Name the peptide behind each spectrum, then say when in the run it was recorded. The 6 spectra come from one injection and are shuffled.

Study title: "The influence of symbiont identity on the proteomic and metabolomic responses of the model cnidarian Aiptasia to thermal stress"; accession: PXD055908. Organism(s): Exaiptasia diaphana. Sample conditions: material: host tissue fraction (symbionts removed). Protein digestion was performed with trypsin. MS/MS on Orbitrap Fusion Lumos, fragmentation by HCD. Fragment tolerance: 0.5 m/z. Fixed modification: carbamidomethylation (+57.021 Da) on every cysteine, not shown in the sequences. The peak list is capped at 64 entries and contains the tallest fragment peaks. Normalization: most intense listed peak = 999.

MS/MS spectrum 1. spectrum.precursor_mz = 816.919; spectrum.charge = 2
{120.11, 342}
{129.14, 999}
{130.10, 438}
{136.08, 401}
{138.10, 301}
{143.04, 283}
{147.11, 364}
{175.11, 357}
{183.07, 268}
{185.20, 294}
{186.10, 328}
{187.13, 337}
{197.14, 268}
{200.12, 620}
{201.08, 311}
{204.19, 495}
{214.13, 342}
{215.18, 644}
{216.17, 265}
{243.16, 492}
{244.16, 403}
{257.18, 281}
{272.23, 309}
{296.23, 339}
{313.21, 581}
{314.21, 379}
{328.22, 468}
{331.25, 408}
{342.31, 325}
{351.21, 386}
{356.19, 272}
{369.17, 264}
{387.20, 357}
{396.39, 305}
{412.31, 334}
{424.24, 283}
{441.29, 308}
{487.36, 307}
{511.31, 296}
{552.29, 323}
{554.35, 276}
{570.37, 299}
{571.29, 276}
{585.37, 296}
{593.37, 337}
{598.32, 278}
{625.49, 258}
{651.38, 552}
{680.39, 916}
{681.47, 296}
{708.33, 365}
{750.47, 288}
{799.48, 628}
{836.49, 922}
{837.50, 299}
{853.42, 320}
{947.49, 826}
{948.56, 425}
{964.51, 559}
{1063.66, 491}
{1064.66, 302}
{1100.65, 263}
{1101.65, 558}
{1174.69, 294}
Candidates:
* ELAQQVQGVSNQFGK (confidence 99%)
Interpreted peaks:
{120.11, 342} "Imm-F"
{129.14, 999} "y1-18"
{130.10, 438} "?"
{136.08, 401} "?"
{138.10, 301} "?"
{143.04, 283} "?"
{147.11, 364} "y1"
{175.11, 357} "?"
{183.07, 268} "?"
{185.20, 294} "?"
{186.10, 328} "?"
{187.13, 337} "?"
{197.14, 268} "?"
{200.12, 620} "?"
{201.08, 311} "?"
{204.19, 495} "y2"
{214.13, 342} "?"
{215.18, 644} "a2"
{216.17, 265} "?"
{243.16, 492} "b2"
{244.16, 403} "?"
{257.18, 281} "?"
{272.23, 309} "?"
{296.23, 339} "b3-18"
{313.21, 581} "?"
{314.21, 379} "?"
{328.22, 468} "?"
{331.25, 408} "?"
{342.31, 325} "?"
{351.21, 386} "y3"
{356.19, 272} "?"
{369.17, 264} "?"
{387.20, 357} "?"
{396.39, 305} "?"
{412.31, 334} "?"
{424.24, 283} "b4-18"
{441.29, 308} "?"
{487.36, 307} "?"
{511.31, 296} "?"
{552.29, 323} "b5-18"
{554.35, 276} "?"
{570.37, 299} "b5"
{571.29, 276} "?"
{585.37, 296} "?"
{593.37, 337} "y5"
{598.32, 278} "?"
{625.49, 258} "?"
{651.38, 552} "b6-18"
{680.39, 916} "y6"
{681.47, 296} "y6+i"
{708.33, 365} "?"
{750.47, 288} "?"
{799.48, 628} "?"
{836.49, 922} "y8"
{837.50, 299} "y8+i"
{853.42, 320} "?"
{947.49, 826} "?"
{948.56, 425} "?"
{964.51, 559} "y9"
{1063.66, 491} "y10"
{1064.66, 302} "y10+i"
{1100.65, 263} "?"
{1101.65, 558} "?"
{1174.69, 294} "y11-17"
Eluted at 40.4 min

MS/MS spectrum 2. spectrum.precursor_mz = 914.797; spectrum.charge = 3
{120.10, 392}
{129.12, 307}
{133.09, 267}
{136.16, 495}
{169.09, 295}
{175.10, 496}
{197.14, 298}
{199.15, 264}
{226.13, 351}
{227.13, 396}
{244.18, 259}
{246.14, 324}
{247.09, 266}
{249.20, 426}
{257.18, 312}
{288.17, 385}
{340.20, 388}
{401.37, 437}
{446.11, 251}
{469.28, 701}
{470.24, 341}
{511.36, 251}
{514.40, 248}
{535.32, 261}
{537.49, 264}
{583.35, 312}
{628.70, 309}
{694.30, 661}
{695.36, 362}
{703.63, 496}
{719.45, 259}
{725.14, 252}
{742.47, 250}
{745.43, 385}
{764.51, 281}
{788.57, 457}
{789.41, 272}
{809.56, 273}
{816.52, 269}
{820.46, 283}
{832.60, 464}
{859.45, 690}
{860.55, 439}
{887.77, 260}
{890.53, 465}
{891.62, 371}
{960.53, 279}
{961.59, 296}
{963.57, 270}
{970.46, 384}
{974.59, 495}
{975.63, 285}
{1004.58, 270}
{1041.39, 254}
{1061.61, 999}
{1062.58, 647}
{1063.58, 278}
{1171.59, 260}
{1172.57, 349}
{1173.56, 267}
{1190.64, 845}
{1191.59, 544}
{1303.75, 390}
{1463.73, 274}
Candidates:
* LYPEIEPQPVICLESDACNLLIR (confidence 99%)
Interpreted peaks:
{120.10, 392} "?"
{129.12, 307} "?"
{133.09, 267} "?"
{136.16, 495} "Imm-Y"
{169.09, 295} "?"
{175.10, 496} "y1"
{197.14, 298} "?"
{199.15, 264} "?"
{226.13, 351} "?"
{227.13, 396} "?"
{244.18, 259} "?"
{246.14, 324} "?"
{247.09, 266} "?"
{249.20, 426} "a2"
{257.18, 312} "?"
{288.17, 385} "y2"
{340.20, 388} "?"
{401.37, 437} "y3"
{446.11, 251} "?"
{469.28, 701} "?"
{470.24, 341} "?"
{511.36, 251} "?"
{514.40, 248} "y4"
{535.32, 261} "?"
{537.49, 264} "?"
{583.35, 312} "?"
{628.70, 309} "?"
{694.30, 661} "?"
{695.36, 362} "?"
{703.63, 496} "?"
{719.45, 259} "?"
{725.14, 252} "?"
{742.47, 250} "?"
{745.43, 385} "b6"
{764.51, 281} "?"
{788.57, 457} "y6"
{789.41, 272} "y6+i"
{809.56, 273} "?"
{816.52, 269} "?"
{820.46, 283} "?"
{832.60, 464} "b14-18^2"
{859.45, 690} "y7"
{860.55, 439} "y7+i"
{887.77, 260} "?"
{890.53, 465} "?"
{891.62, 371} "?"
{960.53, 279} "?"
{961.59, 296} "?"
{963.57, 270} "?"
{970.46, 384} "b8"
{974.59, 495} "y8"
{975.63, 285} "y8+i"
{1004.58, 270} "?"
{1041.39, 254} "?"
{1061.61, 999} "y9"
{1062.58, 647} "y9+i"
{1063.58, 278} "?"
{1171.59, 260} "b20^2"
{1172.57, 349} "?"
{1173.56, 267} "?"
{1190.64, 845} "y10"
{1191.59, 544} "y10+i"
{1303.75, 390} "y11"
{1463.73, 274} "y12"
Eluted at 81.4 min

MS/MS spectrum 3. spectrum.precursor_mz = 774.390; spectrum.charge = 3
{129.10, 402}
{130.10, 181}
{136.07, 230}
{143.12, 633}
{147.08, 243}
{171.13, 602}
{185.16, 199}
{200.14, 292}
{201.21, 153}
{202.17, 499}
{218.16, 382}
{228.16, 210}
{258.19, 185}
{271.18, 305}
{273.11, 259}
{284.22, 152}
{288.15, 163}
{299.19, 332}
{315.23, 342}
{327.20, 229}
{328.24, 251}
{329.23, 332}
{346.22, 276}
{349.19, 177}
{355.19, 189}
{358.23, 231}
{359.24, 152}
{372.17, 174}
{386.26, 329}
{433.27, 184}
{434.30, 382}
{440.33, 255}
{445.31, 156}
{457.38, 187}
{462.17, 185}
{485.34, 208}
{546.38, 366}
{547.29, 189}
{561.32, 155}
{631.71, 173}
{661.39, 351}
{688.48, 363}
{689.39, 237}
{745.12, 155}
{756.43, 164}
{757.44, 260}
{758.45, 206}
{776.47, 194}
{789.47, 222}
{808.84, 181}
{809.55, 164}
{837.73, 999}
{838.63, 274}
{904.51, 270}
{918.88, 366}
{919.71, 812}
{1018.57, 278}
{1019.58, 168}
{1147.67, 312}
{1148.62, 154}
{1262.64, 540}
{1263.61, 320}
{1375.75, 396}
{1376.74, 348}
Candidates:
* VASNLYGAGILDENDKDTVQAK (confidence 99%)
Interpreted peaks:
{129.10, 402} "y1-18"
{130.10, 181} "?"
{136.07, 230} "Imm-Y"
{143.12, 633} "a2"
{147.08, 243} "y1"
{171.13, 602} "b2"
{185.16, 199} "?"
{200.14, 292} "y2-18"
{201.21, 153} "?"
{202.17, 499} "?"
{218.16, 382} "y2"
{228.16, 210} "?"
{258.19, 185} "b3"
{271.18, 305} "?"
{273.11, 259} "?"
{284.22, 152} "?"
{288.15, 163} "?"
{299.19, 332} "?"
{315.23, 342} "?"
{327.20, 229} "?"
{328.24, 251} "y3-18"
{329.23, 332} "y3-17"
{346.22, 276} "y3"
{349.19, 177} "?"
{355.19, 189} "b4-17"
{358.23, 231} "?"
{359.24, 152} "?"
{372.17, 174} "b4"
{386.26, 329} "?"
{433.27, 184} "?"
{434.30, 382} "?"
{440.33, 255} "?"
{445.31, 156} "y4"
{457.38, 187} "?"
{462.17, 185} "?"
{485.34, 208} "b5"
{546.38, 366} "y5"
{547.29, 189} "?"
{561.32, 155} "?"
{631.71, 173} "y11^2"
{661.39, 351} "y6"
{688.48, 363} "y12^2"
{689.39, 237} "?"
{745.12, 155} "y13^2"
{756.43, 164} "?"
{757.44, 260} "?"
{758.45, 206} "?"
{776.47, 194} "b8"
{789.47, 222} "y7"
{808.84, 181} "y15^2"
{809.55, 164} "?"
{837.73, 999} "y16^2"
{838.63, 274} "?"
{904.51, 270} "y8"
{918.88, 366} "y17^2"
{919.71, 812} "?"
{1018.57, 278} "y9"
{1019.58, 168} "y9+i"
{1147.67, 312} "y10"
{1148.62, 154} "y10+i"
{1262.64, 540} "y11"
{1263.61, 320} "y11+i"
{1375.75, 396} "y12"
{1376.74, 348} "y12+i"
Eluted at 43.2 min

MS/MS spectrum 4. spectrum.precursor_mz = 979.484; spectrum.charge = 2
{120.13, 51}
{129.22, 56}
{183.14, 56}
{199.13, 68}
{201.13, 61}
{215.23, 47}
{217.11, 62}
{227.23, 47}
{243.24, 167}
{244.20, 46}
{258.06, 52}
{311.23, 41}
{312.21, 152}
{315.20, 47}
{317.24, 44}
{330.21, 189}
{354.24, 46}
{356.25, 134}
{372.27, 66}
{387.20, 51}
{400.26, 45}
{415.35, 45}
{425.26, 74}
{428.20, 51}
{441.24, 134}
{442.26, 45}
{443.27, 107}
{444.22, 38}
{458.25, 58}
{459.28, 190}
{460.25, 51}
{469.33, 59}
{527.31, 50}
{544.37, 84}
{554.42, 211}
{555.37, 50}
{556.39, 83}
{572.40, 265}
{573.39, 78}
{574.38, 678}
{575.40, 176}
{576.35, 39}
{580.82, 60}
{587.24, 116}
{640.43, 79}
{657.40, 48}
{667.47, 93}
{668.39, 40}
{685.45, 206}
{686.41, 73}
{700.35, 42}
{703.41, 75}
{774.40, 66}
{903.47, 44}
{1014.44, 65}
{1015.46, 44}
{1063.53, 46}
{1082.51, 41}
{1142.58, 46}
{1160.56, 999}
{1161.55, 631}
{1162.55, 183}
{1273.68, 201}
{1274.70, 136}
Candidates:
* LSELEIIPCEAEPCGLK (confidence 99%)
Interpreted peaks:
{120.13, 51} "?"
{129.22, 56} "y1-18"
{183.14, 56} "b2-18"
{199.13, 68} "?"
{201.13, 61} "b2"
{215.23, 47} "?"
{217.11, 62} "?"
{227.23, 47} "?"
{243.24, 167} "y2-17"
{244.20, 46} "?"
{258.06, 52} "?"
{311.23, 41} "?"
{312.21, 152} "b3-18"
{315.20, 47} "?"
{317.24, 44} "y3"
{330.21, 189} "b3"
{354.24, 46} "?"
{356.25, 134} "?"
{372.27, 66} "?"
{387.20, 51} "?"
{400.26, 45} "?"
{415.35, 45} "a4"
{425.26, 74} "b4-18"
{428.20, 51} "?"
{441.24, 134} "?"
{442.26, 45} "?"
{443.27, 107} "b4"
{444.22, 38} "b4+i"
{458.25, 58} "?"
{459.28, 190} "y4-18"
{460.25, 51} "?"
{469.33, 59} "?"
{527.31, 50} "?"
{544.37, 84} "a5"
{554.42, 211} "b5-18"
{555.37, 50} "?"
{556.39, 83} "y5-18"
{572.40, 265} "b5"
{573.39, 78} "b5+i"
{574.38, 678} "y5"
{575.40, 176} "y5+i"
{576.35, 39} "?"
{580.82, 60} "y10^2"
{587.24, 116} "?"
{640.43, 79} "?"
{657.40, 48} "a6"
{667.47, 93} "b6-18"
{668.39, 40} "?"
{685.45, 206} "b6"
{686.41, 73} "?"
{700.35, 42} "?"
{703.41, 75} "y6"
{774.40, 66} "y7"
{903.47, 44} "y8"
{1014.44, 65} "?"
{1015.46, 44} "?"
{1063.53, 46} "y9"
{1082.51, 41} "?"
{1142.58, 46} "y10-18"
{1160.56, 999} "y10"
{1161.55, 631} "y10+i"
{1162.55, 183} "?"
{1273.68, 201} "y11"
{1274.70, 136} "y11+i"
Eluted at 60.0 min

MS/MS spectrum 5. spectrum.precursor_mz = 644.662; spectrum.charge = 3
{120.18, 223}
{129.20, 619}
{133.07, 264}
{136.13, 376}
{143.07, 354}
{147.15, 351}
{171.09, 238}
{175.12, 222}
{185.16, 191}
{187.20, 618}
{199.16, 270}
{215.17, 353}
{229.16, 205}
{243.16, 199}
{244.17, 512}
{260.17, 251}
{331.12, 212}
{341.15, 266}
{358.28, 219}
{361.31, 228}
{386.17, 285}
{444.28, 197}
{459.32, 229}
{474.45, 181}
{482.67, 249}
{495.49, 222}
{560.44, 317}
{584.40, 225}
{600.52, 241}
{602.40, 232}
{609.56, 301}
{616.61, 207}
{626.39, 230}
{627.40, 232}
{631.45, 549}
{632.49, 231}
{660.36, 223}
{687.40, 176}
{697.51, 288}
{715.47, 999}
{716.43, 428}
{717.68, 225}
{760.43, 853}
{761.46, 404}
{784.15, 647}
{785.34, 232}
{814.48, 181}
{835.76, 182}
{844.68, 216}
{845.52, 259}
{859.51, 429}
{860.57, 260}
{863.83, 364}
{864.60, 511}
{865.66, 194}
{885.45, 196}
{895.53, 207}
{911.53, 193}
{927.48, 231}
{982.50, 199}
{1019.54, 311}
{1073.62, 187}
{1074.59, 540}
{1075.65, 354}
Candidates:
* KSDIASLPTCVEATTNPK (confidence 99%)
Interpreted peaks:
{120.18, 223} "?"
{129.20, 619} "y1-18"
{133.07, 264} "?"
{136.13, 376} "?"
{143.07, 354} "?"
{147.15, 351} "y1"
{171.09, 238} "?"
{175.12, 222} "?"
{185.16, 191} "?"
{187.20, 618} "?"
{199.16, 270} "b2-17"
{215.17, 353} "?"
{229.16, 205} "?"
{243.16, 199} "?"
{244.17, 512} "y2"
{260.17, 251} "?"
{331.12, 212} "b3"
{341.15, 266} "?"
{358.28, 219} "y3"
{361.31, 228} "?"
{386.17, 285} "?"
{444.28, 197} "b4"
{459.32, 229} "y4"
{474.45, 181} "?"
{482.67, 249} "?"
{495.49, 222} "?"
{560.44, 317} "y5"
{584.40, 225} "b6-18"
{600.52, 241} "y11-18^2"
{602.40, 232} "b6"
{609.56, 301} "y11^2"
{616.61, 207} "?"
{626.39, 230} "?"
{627.40, 232} "?"
{631.45, 549} "y6"
{632.49, 231} "y6+i"
{660.36, 223} "?"
{687.40, 176} "?"
{697.51, 288} "b7-18"
{715.47, 999} "b7"
{716.43, 428} "b7+i"
{717.68, 225} "?"
{760.43, 853} "y7"
{761.46, 404} "y7+i"
{784.15, 647} "?"
{785.34, 232} "?"
{814.48, 181} "?"
{835.76, 182} "?"
{844.68, 216} "?"
{845.52, 259} "?"
{859.51, 429} "y8"
{860.57, 260} "y8+i"
{863.83, 364} "?"
{864.60, 511} "?"
{865.66, 194} "?"
{885.45, 196} "?"
{895.53, 207} "b9-18"
{911.53, 193} "?"
{927.48, 231} "?"
{982.50, 199} "?"
{1019.54, 311} "y9"
{1073.62, 187} "b10"
{1074.59, 540} "?"
{1075.65, 354} "?"
Eluted at 36.1 min

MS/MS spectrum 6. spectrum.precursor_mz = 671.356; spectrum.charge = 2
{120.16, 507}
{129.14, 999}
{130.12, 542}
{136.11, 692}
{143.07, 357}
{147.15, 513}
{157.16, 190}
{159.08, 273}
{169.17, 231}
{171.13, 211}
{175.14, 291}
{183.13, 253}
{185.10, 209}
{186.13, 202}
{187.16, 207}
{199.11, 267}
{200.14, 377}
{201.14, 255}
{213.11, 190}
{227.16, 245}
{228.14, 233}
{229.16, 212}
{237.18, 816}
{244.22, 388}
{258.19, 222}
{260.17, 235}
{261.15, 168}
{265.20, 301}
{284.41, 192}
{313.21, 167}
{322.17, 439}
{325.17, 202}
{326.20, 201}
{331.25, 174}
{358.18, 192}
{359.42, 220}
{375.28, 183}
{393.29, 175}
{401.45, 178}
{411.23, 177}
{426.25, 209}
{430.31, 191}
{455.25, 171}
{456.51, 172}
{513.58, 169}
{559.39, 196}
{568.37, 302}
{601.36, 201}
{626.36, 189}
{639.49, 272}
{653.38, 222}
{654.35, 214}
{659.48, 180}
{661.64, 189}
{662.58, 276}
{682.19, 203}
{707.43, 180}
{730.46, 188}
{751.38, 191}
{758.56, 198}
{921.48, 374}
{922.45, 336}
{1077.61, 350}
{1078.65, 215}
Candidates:
* TYGVYANVVDLK (confidence 99%)
Interpreted peaks:
{120.16, 507} "?"
{129.14, 999} "y1-18"
{130.12, 542} "?"
{136.11, 692} "Imm-Y"
{143.07, 357} "?"
{147.15, 513} "y1"
{157.16, 190} "?"
{159.08, 273} "?"
{169.17, 231} "?"
{171.13, 211} "?"
{175.14, 291} "?"
{183.13, 253} "?"
{185.10, 209} "?"
{186.13, 202} "?"
{187.16, 207} "?"
{199.11, 267} "?"
{200.14, 377} "?"
{201.14, 255} "?"
{213.11, 190} "?"
{227.16, 245} "?"
{228.14, 233} "?"
{229.16, 212} "?"
{237.18, 816} "a2"
{244.22, 388} "?"
{258.19, 222} "?"
{260.17, 235} "y2"
{261.15, 168} "?"
{265.20, 301} "b2"
{284.41, 192} "?"
{313.21, 167} "?"
{322.17, 439} "b3"
{325.17, 202} "?"
{326.20, 201} "?"
{331.25, 174} "?"
{358.18, 192} "y3-17"
{359.42, 220} "?"
{375.28, 183} "y3"
{393.29, 175} "a4"
{401.45, 178} "?"
{411.23, 177} "?"
{426.25, 209} "?"
{430.31, 191} "?"
{455.25, 171} "?"
{456.51, 172} "?"
{513.58, 169} "?"
{559.39, 196} "?"
{568.37, 302} "?"
{601.36, 201} "?"
{626.36, 189} "?"
{639.49, 272} "?"
{653.38, 222} "?"
{654.35, 214} "?"
{659.48, 180} "?"
{661.64, 189} "?"
{662.58, 276} "parent-18^2"
{682.19, 203} "?"
{707.43, 180} "?"
{730.46, 188} "?"
{751.38, 191} "b7-18"
{758.56, 198} "y7"
{921.48, 374} "y8"
{922.45, 336} "?"
{1077.61, 350} "y10"
{1078.65, 215} "y10+i"
Eluted at 48.5 min